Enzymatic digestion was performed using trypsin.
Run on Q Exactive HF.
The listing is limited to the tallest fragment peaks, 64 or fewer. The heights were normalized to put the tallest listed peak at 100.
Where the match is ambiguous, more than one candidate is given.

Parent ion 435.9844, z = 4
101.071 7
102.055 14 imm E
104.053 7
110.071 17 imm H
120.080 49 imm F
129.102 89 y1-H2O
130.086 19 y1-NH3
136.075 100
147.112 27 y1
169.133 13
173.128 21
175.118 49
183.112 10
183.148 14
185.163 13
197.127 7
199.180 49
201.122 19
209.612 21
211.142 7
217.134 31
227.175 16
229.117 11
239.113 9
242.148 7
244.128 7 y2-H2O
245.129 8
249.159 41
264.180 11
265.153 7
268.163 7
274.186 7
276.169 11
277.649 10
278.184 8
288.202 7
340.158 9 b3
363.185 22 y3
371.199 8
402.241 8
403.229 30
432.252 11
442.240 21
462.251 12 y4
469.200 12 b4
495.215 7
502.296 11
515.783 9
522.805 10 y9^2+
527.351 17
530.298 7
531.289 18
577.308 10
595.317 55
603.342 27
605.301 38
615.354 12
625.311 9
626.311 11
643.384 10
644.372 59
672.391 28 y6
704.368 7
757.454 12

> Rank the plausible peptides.
TTHELDPFKPIVTDK [0.99]

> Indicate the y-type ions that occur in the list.
y1, y3, y4, y6 and y9.

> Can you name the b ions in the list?
b3 and b4.